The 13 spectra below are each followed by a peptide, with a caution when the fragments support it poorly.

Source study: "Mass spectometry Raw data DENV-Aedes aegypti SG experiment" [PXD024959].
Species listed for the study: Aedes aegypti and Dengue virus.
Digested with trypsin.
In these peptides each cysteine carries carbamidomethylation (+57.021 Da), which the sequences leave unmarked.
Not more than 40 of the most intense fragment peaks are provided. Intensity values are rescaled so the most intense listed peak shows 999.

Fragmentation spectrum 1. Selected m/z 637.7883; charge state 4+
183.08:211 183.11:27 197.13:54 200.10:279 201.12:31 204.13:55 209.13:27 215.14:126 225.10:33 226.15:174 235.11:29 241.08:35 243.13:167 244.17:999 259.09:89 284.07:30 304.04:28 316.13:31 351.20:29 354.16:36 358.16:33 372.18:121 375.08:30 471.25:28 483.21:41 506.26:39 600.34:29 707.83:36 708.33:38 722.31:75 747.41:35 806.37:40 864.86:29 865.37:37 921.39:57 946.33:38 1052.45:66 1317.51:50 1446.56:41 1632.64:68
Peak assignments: 244.17 y2 +PK; 506.26 y4 +FD; 806.37 y7 +GQD; 921.39 y8 +D; 1052.45 y9 +M; 200.10 b2 +AQ; 226.15 y2-18; 183.08 b2-17; 215.14 internal-LE-28; 241.08 internal-EE-18; 243.13 internal-LE; 259.09 internal-EE; 316.13 internal-WE; 354.16 internal-LEE-18; 358.16 internal-EEV; 372.18 internal-LEE; 471.25 internal-LEEV
Best hit: AQLEEVWEKQDHMDGQDFDPK as its M+3 isotope [0.85]
Modifications: none; Monoisotopic mass: 2544.1227 Da; Cleavages seen: 6 of 20; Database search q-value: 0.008; Precursor neutral mass: 2547.124 Da (M+3 peak)

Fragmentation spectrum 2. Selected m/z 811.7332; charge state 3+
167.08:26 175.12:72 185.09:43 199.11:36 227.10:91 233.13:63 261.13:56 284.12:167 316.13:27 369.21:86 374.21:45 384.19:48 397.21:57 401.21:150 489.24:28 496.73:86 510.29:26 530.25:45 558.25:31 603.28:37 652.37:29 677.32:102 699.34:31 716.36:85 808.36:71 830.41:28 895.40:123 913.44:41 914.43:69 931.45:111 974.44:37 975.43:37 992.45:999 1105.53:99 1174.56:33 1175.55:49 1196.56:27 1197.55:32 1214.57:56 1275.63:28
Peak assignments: 175.12 y1 +R; 401.21 y3 +PE; 530.25 y4 +E; 677.32 y5 +F; 808.36 y6 +M; 895.40 y7 +S; 992.45 y8 +P; 496.73 y8^2; 1105.53 y9 +I; 1275.63 y11 +GI; 261.13 b2 +M(ox)L; 374.21 b3 +L; 489.24 b4 +D; 603.28 b5 +N; 716.36 b6 +I; 830.41 b7 +N; 931.45 b8 +T; 1214.57 b11 +PEG; 384.19 y3-17; 974.44 y8-18; 975.43 y8-17; 652.37 b6-64; 699.34 b6-17; 913.44 b8-18; 914.43 b8-17; 1196.56 b11-18; 1197.55 b11-17; 233.13 a2; 167.08 internal-PS-18; 185.09 internal-PS; 199.11 internal-TP; 227.10 internal-PE; 284.12 internal-PEG; 316.13 internal-PSM; 397.21 internal-PEGI; 510.29 internal-PEGII
Best hit: M(ox)LLDNINTPEGIIPSMFEPER as its M+1 isotope [0.99]
Modifications: oxidation on M1; Monoisotopic mass: 2431.1763 Da; Cleavages seen: 17 of 20; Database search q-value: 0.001; Precursor neutral mass: 2432.178 Da (M+1 peak)

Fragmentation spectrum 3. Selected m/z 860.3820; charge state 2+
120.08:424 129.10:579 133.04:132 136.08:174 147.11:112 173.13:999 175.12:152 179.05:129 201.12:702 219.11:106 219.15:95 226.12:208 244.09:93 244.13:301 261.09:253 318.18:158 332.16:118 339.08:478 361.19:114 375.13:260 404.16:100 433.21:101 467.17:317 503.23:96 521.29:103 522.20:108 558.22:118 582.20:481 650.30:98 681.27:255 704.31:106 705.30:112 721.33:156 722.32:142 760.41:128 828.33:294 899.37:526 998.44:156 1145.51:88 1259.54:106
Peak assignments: 179.05 y1 +C; 339.08 y2 +C; 467.17 y3 +K; 582.20 y4 +D; 681.27 y5 +V; 828.33 y6 +F; 899.37 y7 +A; 998.44 y8 +V; 1145.51 y9 +F; 201.12 b2 +TV; 332.16 b3 +M; 722.32 b6 +ENF; 558.22 b5-17; 704.31 b6-18; 173.13 a2; 219.11 internal-AF; 244.09 internal-EN; 244.13 internal-DK; 261.09 internal-ME; 318.18 internal-FVA; 361.19 internal-NFV; 375.13 internal-MEN; 404.16 internal-DKC; 433.21 internal-AFVD; 503.23 internal-VDKC; 522.20 internal-MENF; 120.08 Imm-F; 133.04 Imm-C(cam)
Best hit: TVMENFVAFVDKCC [0.99]
Modifications: only the fixed ones; Monoisotopic mass: 1718.7466 Da; Mass error: +1.6 ppm; Cleavages seen: 11 of 13; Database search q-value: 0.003; Precursor neutral mass: 1718.749 Da

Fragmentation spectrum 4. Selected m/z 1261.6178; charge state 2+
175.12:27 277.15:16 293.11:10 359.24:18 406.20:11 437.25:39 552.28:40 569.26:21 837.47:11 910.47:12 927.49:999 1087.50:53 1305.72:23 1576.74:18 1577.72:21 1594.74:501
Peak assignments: none
Best hit: unknown
Precursor neutral mass: 2521.221 Da

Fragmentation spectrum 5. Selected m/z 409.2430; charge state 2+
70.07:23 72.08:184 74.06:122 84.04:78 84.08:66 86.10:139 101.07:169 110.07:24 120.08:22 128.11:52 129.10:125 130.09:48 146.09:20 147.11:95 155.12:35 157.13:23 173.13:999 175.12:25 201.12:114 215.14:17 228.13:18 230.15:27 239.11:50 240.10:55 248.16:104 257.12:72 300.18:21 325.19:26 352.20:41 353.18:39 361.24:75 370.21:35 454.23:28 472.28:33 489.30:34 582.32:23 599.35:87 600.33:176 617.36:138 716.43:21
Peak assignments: 147.11 y1 +K; 248.16 y2 +T; 361.24 y3 +L; 489.30 y4 +Q; 617.36 y5 +Q; 716.43 y6 +V; 201.12 b2 +TV; 129.10 y1-18; 130.09 y1-17; 230.15 y2-18; 472.28 y4-17; 599.35 y5-18; 600.33 y5-17; 300.18 y5-18^2; 74.06 a1; 173.13 a2; 215.14 internal-LT; 228.13 internal-VQ; 257.12 internal-QQ; 370.21 internal-QQL; 72.08 Imm-V; 84.04 Imm-Q-17; 84.08 Imm-K-17; 86.10 Imm-L/I; 101.07 Imm-Q
Best hit: TVQQLTK [0.99]
Modifications: none; Monoisotopic mass: 816.4705 Da; Mass error: +1.1 ppm; Cleavages seen: 6 of 6; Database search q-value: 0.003; Precursor neutral mass: 816.471 Da

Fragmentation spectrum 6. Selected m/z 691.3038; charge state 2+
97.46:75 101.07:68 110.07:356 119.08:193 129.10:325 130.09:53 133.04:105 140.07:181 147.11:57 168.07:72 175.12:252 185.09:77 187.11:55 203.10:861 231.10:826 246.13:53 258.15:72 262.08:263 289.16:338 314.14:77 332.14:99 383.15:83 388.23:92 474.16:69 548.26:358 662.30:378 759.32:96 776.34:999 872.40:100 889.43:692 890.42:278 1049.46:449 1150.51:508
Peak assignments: 175.12 y1 +R; 289.16 y2 +N; 388.23 y3 +V; 548.26 y4 +C; 662.30 y5 +N; 776.34 y6 +N; 889.43 y7 +L; 1049.46 y8 +C; 1150.51 y9 +T; 231.10 b2 +TE; 332.14 b3 +T; 759.32 y6-17; 872.40 y7-17; 314.14 b3-18; 474.16 b4-18; 203.10 a2; 262.08 internal-TC; 133.04 Imm-C(cam)
Best hit: TETCLNNCVNR as its M+1 isotope [0.99]
Modifications: only the fixed ones; Monoisotopic mass: 1379.5922 Da; Cleavages seen: 9 of 10; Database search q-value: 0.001; Precursor neutral mass: 1380.593 Da (M+1 peak)

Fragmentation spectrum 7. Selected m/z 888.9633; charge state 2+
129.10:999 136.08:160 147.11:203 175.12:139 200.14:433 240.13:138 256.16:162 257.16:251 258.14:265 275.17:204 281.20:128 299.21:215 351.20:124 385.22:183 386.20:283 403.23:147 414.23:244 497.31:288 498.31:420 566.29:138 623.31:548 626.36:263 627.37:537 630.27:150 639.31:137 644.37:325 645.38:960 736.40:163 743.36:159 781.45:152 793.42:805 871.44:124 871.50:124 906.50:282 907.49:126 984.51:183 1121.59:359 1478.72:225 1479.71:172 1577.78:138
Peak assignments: 147.11 y1 +K; 275.17 y2 +Q; 403.23 y3 +Q; 566.29 y4 +Y; 623.31 y5 +G; 736.40 y6 +L; 793.42 y7 +G; 906.50 y8 +I; 1121.59 y10 +SQ; 1478.72 y13 +N(deam)NQ; 1577.78 y14 +V; 200.14 b2 +AK; 299.21 b3 +V; 414.23 b4 +N(deam); 743.36 b7 +NQS; 984.51 b9 +QI; 129.10 y1-18; 257.16 y2-18; 258.14 y2-17; 385.22 y3-18; 386.20 y3-17; 281.20 b3-18; 639.31 b6-17; 136.08 Imm-Y
Best hit: AKVN(deam)NQSQIGLGYQQK [0.98]
Modifications: deamidation on N4; Monoisotopic mass: 1775.9166 Da; Mass error: -2.6 ppm; Cleavages seen: 13 of 15; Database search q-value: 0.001; Precursor neutral mass: 1775.912 Da

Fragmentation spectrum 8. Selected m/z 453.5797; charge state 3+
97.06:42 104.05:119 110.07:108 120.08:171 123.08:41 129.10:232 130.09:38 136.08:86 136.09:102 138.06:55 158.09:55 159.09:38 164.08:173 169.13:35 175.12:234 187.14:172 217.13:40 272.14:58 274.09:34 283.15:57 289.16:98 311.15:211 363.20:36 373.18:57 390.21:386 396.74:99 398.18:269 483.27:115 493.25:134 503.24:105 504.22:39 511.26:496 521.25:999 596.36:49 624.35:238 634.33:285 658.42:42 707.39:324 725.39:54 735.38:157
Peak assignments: 175.12 y1 +R; 289.16 y2 +N; 390.21 y3 +T; 521.25 y4 +M; 634.33 y5 +I; 735.38 y6 +T; 164.08 b1 +(+26)-H; 311.15 b2 +F; 398.18 b3 +S; 511.26 b4 +L; 624.35 b5 +L; 725.39 b6 +T; 363.20 b6^2; 158.09 y1-17; 272.14 y2-17; 373.18 y3-17; 503.24 y4-18; 504.22 y4-17; 493.25 b4-18; 707.39 b6-18; 136.09 a1; 283.15 a2; 483.27 a4; 596.36 a5; 104.05 Imm-M; 110.07 Imm-H; 120.08 Imm-F
Best hit: (+26)-HFSLLTIMTNR [0.85]
Modifications: an acetaldehyde adduct on the N-terminus; Monoisotopic mass: 1357.7176 Da; Mass error: -0.3 ppm; Cleavages seen: 10 of 10; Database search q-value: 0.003; Precursor neutral mass: 1357.717 Da

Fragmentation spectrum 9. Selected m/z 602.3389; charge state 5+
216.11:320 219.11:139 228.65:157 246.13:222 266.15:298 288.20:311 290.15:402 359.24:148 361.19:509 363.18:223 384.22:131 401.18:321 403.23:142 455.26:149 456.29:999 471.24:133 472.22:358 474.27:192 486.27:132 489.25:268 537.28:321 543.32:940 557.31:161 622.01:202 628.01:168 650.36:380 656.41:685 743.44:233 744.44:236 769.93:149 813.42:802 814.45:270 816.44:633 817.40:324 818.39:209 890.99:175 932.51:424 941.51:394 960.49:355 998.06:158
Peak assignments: 359.24 y3 +LAR; 456.29 y4 +P; 228.65 y4^2; 543.32 y5 +S; 656.41 y6 +L; 816.44 y7 +C; 769.93 b13^2; 890.99 b15^2 +LE; 941.51 b16^2 +T; 628.01 b16^3; 998.06 b17^2 +L; 932.51 b16-18^2
Best hit: YMKPLLTHSRPTLLETLPVCLSPLAR as its M+1 isotope [0.90]
Modifications: only the fixed ones; Monoisotopic mass: 3005.6558 Da; Cleavages seen: 9 of 25; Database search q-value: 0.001; Precursor neutral mass: 3006.658 Da (M+1 peak)

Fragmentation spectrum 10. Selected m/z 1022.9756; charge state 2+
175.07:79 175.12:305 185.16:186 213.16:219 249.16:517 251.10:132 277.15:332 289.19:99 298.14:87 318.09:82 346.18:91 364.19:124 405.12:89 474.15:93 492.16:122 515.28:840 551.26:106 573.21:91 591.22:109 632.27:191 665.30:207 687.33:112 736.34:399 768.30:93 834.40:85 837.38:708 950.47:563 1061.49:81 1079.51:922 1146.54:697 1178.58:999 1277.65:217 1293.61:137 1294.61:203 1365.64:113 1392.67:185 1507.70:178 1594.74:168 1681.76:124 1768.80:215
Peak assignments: 175.12 y1 +R; 551.26 y4 +NFD; 665.30 y5 +N; 736.34 y6 +A; 837.38 y7 +T; 950.47 y8 +L; 1079.51 y9 +E; 1178.58 y10 +V; 1277.65 y11 +V; 1392.67 y12 +D; 1507.70 y13 +D; 1594.74 y14 +S; 1681.76 y15 +S; 1768.80 y16 +S; 277.15 b2 +LY; 364.19 b3 +S; 768.30 b7; 1061.49 y9-18; 346.18 b3-18; 249.16 a2; 175.07 internal-SS; 251.10 internal-YS; 318.09 internal-SDD; 405.12 internal-SSDD
Best hit: LYSSSDDVVELTANNFDR [0.99]
Modifications: none; Monoisotopic mass: 2043.9385 Da; Mass error: -0.9 ppm; Cleavages seen: 14 of 17; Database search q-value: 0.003; Precursor neutral mass: 2043.937 Da

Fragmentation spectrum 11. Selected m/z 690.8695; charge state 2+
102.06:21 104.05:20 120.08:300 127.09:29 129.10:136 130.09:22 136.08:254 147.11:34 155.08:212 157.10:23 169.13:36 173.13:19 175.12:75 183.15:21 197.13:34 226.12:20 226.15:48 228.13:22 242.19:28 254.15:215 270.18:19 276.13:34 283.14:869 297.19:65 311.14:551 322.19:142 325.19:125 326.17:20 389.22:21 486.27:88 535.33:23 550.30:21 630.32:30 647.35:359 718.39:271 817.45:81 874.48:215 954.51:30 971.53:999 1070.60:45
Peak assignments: 175.12 y1 +R; 322.19 y2 +F; 550.30 y4 +VE; 647.35 y5 +P; 718.39 y6 +A; 817.45 y7 +V; 874.48 y8 +G; 971.53 y9 +P; 486.27 y9^2; 1070.60 y10 +V; 311.14 b2 +FY; 630.32 y5-17; 954.51 y9-17; 283.14 a2; 127.09 internal-PG-28; 129.10 internal-GV-28; 155.08 internal-PG; 157.10 internal-GV; 169.13 internal-VP-28; 197.13 internal-VP; 228.13 internal-GVA; 254.15 internal-VPG; 325.19 internal-PGVA; 326.17 internal-PVE; 102.06 Imm-E; 120.08 Imm-F; 136.08 Imm-Y
Best hit: FYVPGVAPVEFR [0.99]
Modifications: none; Monoisotopic mass: 1379.7238 Da; Mass error: +0.5 ppm; Cleavages seen: 9 of 11; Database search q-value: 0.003; Precursor neutral mass: 1379.724 Da

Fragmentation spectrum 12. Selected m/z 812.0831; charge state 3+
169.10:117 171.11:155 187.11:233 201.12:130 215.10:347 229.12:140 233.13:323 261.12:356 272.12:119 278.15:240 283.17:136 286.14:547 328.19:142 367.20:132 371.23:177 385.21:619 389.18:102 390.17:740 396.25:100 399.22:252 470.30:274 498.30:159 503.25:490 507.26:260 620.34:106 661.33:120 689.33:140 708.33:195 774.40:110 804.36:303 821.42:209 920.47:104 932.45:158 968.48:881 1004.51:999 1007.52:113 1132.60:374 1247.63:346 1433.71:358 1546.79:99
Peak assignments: 278.15 y2 +MK; 507.26 y4 +TQ; 620.34 y5 +I; 1004.51 y9; 1132.60 y10 +K; 1247.63 y11 +D; 1433.71 y12 +W; 1546.79 y13 +L; 968.48 y16^2 +PYE; 215.10 b2 +VD; 328.19 b3 +L; 385.21 b4 +G; 389.18 y3-17; 367.20 b4-18; 187.11 a2; 171.11 internal-LG; 201.12 internal-DL-28; 229.12 internal-DL; 233.13 internal-PY-28; 261.12 internal-PY; 286.14 internal-DLG; 390.17 internal-PYE; 399.22 internal-DLGI; 503.25 internal-IPYE; 689.33 internal-PYELW; 804.36 internal-PYELWD
Best hit: VDLGIPYELWDKPSAEITQMK as its M+1 isotope [0.99]
Modifications: none; Monoisotopic mass: 2432.2297 Da; Cleavages seen: 12 of 20; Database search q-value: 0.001; Precursor neutral mass: 2433.227 Da (M+1 peak)

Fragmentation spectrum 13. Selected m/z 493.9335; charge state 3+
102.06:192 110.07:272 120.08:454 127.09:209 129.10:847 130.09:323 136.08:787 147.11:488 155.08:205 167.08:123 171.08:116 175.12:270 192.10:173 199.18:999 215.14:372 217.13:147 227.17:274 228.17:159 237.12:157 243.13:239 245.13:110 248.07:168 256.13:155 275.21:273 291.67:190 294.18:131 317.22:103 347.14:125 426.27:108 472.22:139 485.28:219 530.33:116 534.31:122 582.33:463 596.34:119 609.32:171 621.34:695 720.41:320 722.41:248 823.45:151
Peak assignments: 147.11 y1 +K; 275.21 y2 +K; 534.31 y4 +CV; 621.34 y5 +S; 720.41 y6 +V; 227.17 b2 +IL; 129.10 y1-18; 130.09 y1-17; 199.18 a2; 347.14 internal-VSC; 102.06 Imm-E; 120.08 Imm-F
Best hit: ILESGP(ox)FVSCVKK [0.70]
Precursor neutral mass: 1478.779 Da